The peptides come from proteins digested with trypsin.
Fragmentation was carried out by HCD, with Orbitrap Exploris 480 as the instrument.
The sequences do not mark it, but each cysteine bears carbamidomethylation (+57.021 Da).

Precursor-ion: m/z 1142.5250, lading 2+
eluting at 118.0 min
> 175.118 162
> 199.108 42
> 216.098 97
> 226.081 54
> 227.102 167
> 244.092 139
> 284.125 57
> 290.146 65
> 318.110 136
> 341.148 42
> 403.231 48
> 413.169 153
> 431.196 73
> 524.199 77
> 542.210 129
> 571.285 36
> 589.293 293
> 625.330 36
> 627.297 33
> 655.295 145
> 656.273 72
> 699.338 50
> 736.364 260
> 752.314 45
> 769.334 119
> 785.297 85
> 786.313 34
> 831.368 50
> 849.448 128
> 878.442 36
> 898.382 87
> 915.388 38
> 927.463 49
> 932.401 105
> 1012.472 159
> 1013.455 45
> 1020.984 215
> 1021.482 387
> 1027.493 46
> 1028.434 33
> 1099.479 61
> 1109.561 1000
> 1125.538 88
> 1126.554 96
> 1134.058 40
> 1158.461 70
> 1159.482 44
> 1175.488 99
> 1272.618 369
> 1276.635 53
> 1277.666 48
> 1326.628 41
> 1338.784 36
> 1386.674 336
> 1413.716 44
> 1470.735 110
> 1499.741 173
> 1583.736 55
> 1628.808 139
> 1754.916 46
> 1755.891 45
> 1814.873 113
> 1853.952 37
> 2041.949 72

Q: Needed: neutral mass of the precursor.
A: Neutral mass = 2 × (m/z − 1.00728) = 2283.035 Da.

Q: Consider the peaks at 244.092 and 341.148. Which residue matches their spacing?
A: A gap of 97.056 fits proline (P), residue mass 97.053.

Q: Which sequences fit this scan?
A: NEPEGEELNYPYLFGEIDR, probability 0.99

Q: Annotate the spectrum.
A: 175.118: y1, 199.108: int. EP-CO, 216.098: a2, 226.081: b2-H2O, 227.102: int. EP, 244.092: b2, 284.125: int. PEG, 290.146: y2, 341.148: b3, 403.231: y3, 413.169: int. EPEG, 542.210: int. PEGEE, 571.285: y5-H2O, 589.293: y5, 655.295: int. PEGEEL, 736.364: y6, 785.297: b7, 849.448: y7, 898.382: b8, 1012.472: y17-NH3++, 1020.984: y17++, 1021.482: y17++ isotope, 1109.561: y9, 1158.461: b10-NH3, 1175.488: b10, 1272.618: y10, 1386.674: y11, 1499.741: y12, 1628.808: y13, 1814.873: y15

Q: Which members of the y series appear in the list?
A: y1, y2, y3, y5, y6, y7, y9, y10, y11, y12, y13, y15 and y17.

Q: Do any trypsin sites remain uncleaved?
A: No.

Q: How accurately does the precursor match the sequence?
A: Compared with the calculated m/z (1142.5239), the error amounts to +1.0 ppm.

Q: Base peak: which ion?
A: At m/z 1109.561: y9, corresponding to the last 9 residues (PYLFGEIDR), charge 1+.